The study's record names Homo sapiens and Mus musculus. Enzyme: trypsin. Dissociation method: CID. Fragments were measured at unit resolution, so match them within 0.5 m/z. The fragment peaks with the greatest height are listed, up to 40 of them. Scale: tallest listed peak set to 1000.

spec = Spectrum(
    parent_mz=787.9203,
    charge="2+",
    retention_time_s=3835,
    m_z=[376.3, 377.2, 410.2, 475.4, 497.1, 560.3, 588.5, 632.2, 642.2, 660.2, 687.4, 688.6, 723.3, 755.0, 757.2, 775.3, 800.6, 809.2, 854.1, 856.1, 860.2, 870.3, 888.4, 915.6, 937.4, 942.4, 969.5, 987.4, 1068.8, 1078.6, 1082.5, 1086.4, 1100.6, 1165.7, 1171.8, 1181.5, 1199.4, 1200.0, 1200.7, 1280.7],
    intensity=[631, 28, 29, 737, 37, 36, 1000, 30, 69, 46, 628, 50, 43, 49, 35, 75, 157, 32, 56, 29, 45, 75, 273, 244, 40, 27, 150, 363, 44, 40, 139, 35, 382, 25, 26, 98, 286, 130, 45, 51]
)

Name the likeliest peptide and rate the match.
YMDSYDIVLVK(+229.16), probability 99%

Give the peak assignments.
y1 at 376.3; y2 at 475.4; y3 at 588.5; y4 at 687.4; y5 at 800.6; y6 at 915.6; y7 at 1078.6; y8 at 1165.7; y9 at 1280.7; b3 at 410.2; b4 at 497.1; b5 at 660.2; b6 at 775.3; b7 at 888.4; b8 at 987.4; b9 at 1100.6; b10 at 1199.4; b5-H2O at 642.2; b6-H2O at 757.2; b7-H2O at 870.3; b8-H2O at 969.5; b9-H2O at 1082.5; b10-H2O at 1181.5; y1 13C at 377.2; y4 13C at 688.6

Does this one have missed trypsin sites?
Zero missed sites.

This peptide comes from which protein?
Cytosolic 5'-nucleotidase 3A (Nt5c3a, Q9D020, Mus musculus), residues 306 to 316.